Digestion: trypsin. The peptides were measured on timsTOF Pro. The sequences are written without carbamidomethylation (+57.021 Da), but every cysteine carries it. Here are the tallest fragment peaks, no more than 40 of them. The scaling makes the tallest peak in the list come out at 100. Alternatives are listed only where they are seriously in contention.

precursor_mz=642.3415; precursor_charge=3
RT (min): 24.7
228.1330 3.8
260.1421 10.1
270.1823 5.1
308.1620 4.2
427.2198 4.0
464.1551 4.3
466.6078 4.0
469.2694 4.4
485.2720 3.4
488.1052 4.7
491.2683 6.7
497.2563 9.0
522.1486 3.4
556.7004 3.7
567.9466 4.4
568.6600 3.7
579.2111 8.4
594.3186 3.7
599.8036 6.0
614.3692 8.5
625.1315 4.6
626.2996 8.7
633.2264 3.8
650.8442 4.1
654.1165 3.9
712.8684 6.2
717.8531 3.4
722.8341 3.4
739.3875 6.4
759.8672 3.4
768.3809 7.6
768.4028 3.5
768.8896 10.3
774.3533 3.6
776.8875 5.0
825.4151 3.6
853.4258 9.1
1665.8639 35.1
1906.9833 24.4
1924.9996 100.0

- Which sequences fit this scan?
  MKIQINTDKNIEGHQR
Posterior probability: 0.99

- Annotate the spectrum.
  parent 1924.9996, y14 1665.8639, y13-NH3(2+) isotope 768.8896, b2 260.1421, y7 853.4258, y4 497.2563, y5 626.2996, b5 614.3692, y13-NH3(2+) 768.3809, y8(2+) 491.2683, y6 739.3875, y12(2+) 712.8684, y13(2+) 776.8875, y7(2+) 427.2198, internal-KNIE 485.2720

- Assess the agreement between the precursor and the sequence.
  Theory gives m/z 642.3389; the error is then +4.0 ppm.